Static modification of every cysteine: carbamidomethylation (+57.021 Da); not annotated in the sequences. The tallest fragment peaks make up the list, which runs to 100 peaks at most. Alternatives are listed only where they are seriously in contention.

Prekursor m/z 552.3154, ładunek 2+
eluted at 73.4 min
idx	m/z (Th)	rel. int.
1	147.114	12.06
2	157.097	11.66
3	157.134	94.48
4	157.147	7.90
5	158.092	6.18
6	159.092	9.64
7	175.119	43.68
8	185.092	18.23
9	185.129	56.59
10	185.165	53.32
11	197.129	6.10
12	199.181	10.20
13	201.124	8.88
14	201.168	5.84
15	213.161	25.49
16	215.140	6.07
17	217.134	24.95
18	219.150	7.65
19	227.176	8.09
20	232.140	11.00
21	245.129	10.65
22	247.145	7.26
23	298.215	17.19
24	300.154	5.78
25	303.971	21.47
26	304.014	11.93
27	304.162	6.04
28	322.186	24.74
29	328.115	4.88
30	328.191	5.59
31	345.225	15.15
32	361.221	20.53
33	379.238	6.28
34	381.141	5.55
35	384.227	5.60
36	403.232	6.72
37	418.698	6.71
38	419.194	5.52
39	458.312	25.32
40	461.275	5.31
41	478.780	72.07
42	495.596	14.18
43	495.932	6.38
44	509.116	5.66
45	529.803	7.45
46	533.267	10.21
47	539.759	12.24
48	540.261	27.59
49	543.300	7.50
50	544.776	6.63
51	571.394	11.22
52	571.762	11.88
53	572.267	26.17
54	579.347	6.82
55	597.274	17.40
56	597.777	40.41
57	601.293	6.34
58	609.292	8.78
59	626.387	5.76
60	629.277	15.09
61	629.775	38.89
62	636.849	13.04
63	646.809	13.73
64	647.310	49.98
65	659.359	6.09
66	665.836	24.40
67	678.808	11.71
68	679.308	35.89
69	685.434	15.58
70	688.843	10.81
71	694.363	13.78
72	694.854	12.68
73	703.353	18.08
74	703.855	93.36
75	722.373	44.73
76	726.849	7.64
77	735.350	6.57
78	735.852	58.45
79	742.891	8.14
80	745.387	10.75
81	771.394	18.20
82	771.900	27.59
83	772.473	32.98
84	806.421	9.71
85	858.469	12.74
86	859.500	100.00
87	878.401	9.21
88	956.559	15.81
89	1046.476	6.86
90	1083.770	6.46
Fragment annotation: y1-NH3 = 158.09, y1 = 175.12, a2 = 217.13, y2 = 232.14, b2 = 245.13, a3 = 304.16, y3 = 345.23, b4 = 419.19, y4 = 458.31, y9^2 = 478.78, y5 = 571.39, y6 = 685.43, y7 = 772.47, y8 = 859.50, y9 = 956.56
Top hit: FPSSNLLLGR
Probability correct: 99%
Alternatives: none
Modifications: none; Calculated mass: 1102.6135 Da; Mass error: +2.5 ppm; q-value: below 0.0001; Source protein: Starch-binding domain-containing protein 1 (STBD1, E1BAJ4); Residues: 163-172; Taxon: Bos taurus; Order not shown by the fragments: none

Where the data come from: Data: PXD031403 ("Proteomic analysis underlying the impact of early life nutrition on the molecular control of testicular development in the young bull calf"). The sample comes from Bos taurus. Testis tissue homogenized, digested with PreOmics iST kit; label-free DDA on Q Exactive HF-X with M-Class UPLC, C18 column, 85 min gradient. The sample: material: testes parenchyma. Protease used: trypsin. Precursor fragmentation: HCD.